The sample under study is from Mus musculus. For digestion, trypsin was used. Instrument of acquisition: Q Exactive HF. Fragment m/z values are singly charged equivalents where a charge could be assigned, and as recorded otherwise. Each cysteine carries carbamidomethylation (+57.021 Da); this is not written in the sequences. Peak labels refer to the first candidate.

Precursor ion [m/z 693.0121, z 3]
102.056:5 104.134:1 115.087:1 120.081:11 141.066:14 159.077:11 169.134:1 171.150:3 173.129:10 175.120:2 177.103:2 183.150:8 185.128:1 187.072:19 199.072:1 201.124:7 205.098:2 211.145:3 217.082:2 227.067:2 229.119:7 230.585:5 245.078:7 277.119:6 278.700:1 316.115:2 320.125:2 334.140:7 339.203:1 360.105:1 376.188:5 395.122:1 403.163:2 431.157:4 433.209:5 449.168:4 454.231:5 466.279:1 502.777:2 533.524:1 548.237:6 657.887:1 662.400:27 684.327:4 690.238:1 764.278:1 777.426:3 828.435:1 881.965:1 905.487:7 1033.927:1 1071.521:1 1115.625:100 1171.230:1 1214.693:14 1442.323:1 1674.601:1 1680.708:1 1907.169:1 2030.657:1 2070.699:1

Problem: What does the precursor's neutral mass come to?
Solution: First m/z − 1.00728, then × 3: 2076.014 Da.

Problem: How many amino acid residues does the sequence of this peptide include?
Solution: 18 residues.

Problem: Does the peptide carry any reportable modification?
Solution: None to report.

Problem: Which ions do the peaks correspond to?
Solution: 175.12 -> y(1); 466.28 -> y(3); 662.40 -> y(5); 777.43 -> y(6); 905.49 -> y(7); 1115.63 -> y(9); 1214.69 -> y(10); 187.07 -> b(2); 316.12 -> b(3); 764.28 -> b(7); 159.08 -> a(2); 177.10 -> int GF-CO; 183.15 -> int PI-CO; 201.12 -> int EV-CO; 205.10 -> int GF; 211.15 -> int PI; 217.08 -> int DE-CO; 227.07 -> int DE-H2O; 229.12 -> int EV; 245.08 -> int DE; 277.12 -> int FE; 320.13 -> int DGF; 334.14 -> int GFE; 339.20 -> int PIQ; 360.11 -> int DED; 376.19 -> int FEV; 433.21 -> int GFEV; 449.17 -> int EDGF; 454.23 -> int PIQD; 102.06 -> imm(E); 120.08 -> imm(F)

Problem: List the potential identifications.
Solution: ADEDGFEVVPIQDPVKYR 99%

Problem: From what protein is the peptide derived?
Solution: pre-rRNA 2'-O-ribose RNA methyltransferase FTSJ3 (Ftsj3, Q9DBE9), residues 635 to 652.